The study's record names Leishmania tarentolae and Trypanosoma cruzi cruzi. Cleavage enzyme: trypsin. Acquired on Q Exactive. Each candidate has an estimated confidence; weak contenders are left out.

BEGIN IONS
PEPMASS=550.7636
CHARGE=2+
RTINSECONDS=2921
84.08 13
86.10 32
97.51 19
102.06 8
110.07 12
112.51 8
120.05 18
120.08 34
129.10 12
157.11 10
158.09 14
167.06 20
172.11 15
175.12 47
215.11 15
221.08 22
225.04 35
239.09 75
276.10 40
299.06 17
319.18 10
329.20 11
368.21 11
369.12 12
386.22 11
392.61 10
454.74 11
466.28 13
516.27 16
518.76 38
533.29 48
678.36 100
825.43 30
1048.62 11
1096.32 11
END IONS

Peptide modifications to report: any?
Yes. Reportable: oxidation on M3.

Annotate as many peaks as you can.
175.12: y1 +R; 466.28: y3 +KY; 678.36: y5 +PD; 825.43: y6 +F; 276.10: b3 +AGM[Oxidation]; 157.11: y1-H2O; 158.09: y1-NH3; 518.76: precursor-CH4SO 2+; 84.08: K-NH3 immonium; 120.08: F immonium

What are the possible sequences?
1) AGM[Oxidation]FPDKYR (prob. 98%)

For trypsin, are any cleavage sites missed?
Yes; the enzyme missed 1, after K7.

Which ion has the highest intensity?
For m/z 678.36, the assignment is y5: the last 5 residues (PDKYR), charge 1+.